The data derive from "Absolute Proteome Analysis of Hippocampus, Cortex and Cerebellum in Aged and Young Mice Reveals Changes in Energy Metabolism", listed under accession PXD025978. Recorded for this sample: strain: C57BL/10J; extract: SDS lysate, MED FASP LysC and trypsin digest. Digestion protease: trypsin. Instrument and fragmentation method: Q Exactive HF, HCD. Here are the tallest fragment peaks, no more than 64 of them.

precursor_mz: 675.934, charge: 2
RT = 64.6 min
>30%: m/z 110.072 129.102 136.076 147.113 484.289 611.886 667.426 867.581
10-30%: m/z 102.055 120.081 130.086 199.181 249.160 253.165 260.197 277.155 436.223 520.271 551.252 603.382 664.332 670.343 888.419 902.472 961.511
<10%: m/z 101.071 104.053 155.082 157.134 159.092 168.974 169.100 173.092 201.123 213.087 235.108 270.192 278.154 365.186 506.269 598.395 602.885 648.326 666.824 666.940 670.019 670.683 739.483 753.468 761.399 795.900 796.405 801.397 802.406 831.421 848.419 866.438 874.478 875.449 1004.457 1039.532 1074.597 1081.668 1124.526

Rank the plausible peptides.
* LRVDIRPQLLK (confidence 99%)

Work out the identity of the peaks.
{"484.289": "b(4)", "867.581": "y(7)", "667.426": "parent-NH3(2+)", "147.113": "y(1)", "129.102": "y(1)-H2O", "130.086": "y(1)-NH3", "260.197": "y(2)", "253.165": "b(2)-NH3", "603.382": "b(10)(2+) iso1", "602.885": "b(10)(2+)", "666.940": "parent-H2O(2+)", "598.395": "y(5)", "101.071": "imm Q", "1081.668": "y(9)", "270.192": "b(2)", "753.468": "b(6)"}

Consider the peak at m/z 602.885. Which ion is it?
The ion b(10)(2+) gives the peak at m/z 602.885; it corresponds to the first 10 residues (LRVDIRPQLL), charge 2+.

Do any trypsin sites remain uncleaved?
1 found, after R2.

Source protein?
Heterochromatin protein 1-binding protein 3 (Hp1bp3, Q3TEA8), residues 292 to 302.